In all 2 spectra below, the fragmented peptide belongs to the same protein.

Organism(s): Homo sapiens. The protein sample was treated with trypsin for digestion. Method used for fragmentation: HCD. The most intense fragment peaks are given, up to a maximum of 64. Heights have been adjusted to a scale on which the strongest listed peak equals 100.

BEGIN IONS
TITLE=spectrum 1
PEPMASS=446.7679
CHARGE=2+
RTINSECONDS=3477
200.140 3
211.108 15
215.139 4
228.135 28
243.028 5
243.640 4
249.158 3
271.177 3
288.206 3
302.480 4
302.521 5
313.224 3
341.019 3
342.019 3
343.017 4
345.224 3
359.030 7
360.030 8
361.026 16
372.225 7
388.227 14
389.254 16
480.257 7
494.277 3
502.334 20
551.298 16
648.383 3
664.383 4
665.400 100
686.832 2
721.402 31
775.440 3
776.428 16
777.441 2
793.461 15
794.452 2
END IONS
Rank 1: VQYITIR, near certain
Explained peaks: 200.140 a2 | 211.108 b2-NH3 | 215.139 IT internal | 228.135 b2 | 271.177 y2-NH3 | 288.206 y2 | 372.225 y3-NH3 | 388.227 y6-H2O^2+ | 389.254 y3 | 502.334 y4 | 648.383 y5-NH3 | 665.400 y5 | 775.440 y6-H2O | 776.428 y6-NH3 | 793.461 y6

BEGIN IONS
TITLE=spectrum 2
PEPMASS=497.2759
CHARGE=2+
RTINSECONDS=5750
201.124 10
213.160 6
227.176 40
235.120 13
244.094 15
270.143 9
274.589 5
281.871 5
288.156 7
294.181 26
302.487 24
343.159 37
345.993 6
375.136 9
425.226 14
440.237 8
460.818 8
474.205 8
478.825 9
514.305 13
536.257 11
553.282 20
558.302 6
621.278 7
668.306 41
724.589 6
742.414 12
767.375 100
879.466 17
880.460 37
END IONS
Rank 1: LLVDQMFK, near certain
Explained peaks: 213.160 LV internal | 227.176 b2 | 244.094 DQ internal | 294.181 y2 | 343.159 VDQ internal | 375.136 DQM internal | 425.226 y3 | 474.205 VDQM internal | 536.257 y4-NH3 | 553.282 y4 | 668.306 y5 | 767.375 y6 | 880.460 y7

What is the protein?
Follistatin-related protein 5 (FSTL5, Q8N475).

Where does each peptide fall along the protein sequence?
LLVDQMFK (178-185), VQYITIR (718-724).

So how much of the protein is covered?
Residues covered: 15; residues in the protein: 847; coverage: 2%.